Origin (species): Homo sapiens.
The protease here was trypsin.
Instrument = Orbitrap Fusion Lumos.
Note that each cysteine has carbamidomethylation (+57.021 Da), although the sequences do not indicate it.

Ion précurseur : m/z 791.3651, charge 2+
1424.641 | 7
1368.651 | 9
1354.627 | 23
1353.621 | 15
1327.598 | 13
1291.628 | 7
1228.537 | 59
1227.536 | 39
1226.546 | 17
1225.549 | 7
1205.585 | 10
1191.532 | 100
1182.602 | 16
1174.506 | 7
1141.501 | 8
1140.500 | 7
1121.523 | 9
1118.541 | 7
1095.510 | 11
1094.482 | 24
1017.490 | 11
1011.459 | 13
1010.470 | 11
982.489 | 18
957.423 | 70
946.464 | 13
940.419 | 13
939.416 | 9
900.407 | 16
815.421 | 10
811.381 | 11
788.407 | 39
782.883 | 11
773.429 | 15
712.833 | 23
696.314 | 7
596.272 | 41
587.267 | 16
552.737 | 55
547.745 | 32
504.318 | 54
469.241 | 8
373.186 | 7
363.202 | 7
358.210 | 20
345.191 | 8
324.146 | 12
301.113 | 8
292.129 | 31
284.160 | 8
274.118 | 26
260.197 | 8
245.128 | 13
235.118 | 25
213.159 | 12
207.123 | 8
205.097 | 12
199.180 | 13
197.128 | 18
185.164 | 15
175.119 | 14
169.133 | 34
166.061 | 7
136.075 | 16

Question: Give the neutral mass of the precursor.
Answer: In daltons, 1580.716, from (m/z − 1.00728) × 2.

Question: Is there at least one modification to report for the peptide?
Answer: No reportable modification.

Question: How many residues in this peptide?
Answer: Peptide length = 15 residues.

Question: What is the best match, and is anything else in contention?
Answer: FGSVPHGGFGMGFER
Estimated confidence: very high, 99%
Alternatives: n/a

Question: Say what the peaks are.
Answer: 1191.532 is y11 | 957.423 is y9 | 596.272 is y11(2+) | 547.745 is y10(2+) | 292.129 is b3 | 274.118 is b3-H2O | 1094.482 is y10 | 900.407 is y8 | 587.267 is y11-H2O(2+) | 175.119 is y1 | 205.097 is b2 | 939.416 is y9-H2O | 284.160 is internal SVP | 373.186 is b4-H2O | 696.314 is y6 | 1174.506 is y11-NH3

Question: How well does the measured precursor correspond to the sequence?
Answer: Calculated m/z: 791.3670; error: -2.4 ppm.